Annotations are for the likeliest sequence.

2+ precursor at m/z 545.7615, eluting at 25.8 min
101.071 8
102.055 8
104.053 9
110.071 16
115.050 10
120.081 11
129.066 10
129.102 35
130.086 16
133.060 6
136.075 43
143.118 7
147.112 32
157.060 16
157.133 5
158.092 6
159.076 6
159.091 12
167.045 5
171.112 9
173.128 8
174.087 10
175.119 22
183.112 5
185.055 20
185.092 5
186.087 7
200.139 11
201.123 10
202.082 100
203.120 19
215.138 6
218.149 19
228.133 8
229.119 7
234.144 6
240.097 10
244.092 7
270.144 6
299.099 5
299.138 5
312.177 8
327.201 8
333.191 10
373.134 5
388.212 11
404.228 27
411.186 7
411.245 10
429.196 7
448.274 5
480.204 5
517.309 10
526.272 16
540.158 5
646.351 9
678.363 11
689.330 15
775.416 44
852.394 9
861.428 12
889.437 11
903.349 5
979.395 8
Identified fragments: 102.055 = Imm-E, 129.102 = y1-H2O, 130.086 = y1-NH3, 147.112 = y1, 159.091 = Imm-W, 174.087 = a2, 185.055 = b2-NH3, 200.139 = y2-H2O, 201.123 = y2-NH3, 202.082 = b2, 218.149 = y2, 299.099 = b3-NH3, 373.134 = NEE internal, 404.228 = y3, 517.309 = y4, 646.351 = y5, 889.437 = y7
Top hit: SNNEEIWAK, almost certain, 99%
Molecular formula: C47H71N13O17
Matched intensity: 41%
Bond coverage: 6 of 8
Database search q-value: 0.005
Source protein: Alpha-galactosidase (LOC116299921, A0A6P8I8V6)
Location: 329-337
Precursor neutral mass: 1089.508 Da

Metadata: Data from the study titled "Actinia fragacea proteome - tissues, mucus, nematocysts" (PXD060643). Sample species: Actinia fragacea. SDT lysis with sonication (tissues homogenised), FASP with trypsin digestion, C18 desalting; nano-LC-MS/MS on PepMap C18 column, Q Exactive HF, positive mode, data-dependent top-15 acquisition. Experimental condition: extract: SDT buffer protein extract, trypsin digest. Protease: trypsin. Fragment spectra were generated by HCD and measured on Q Exactive HF.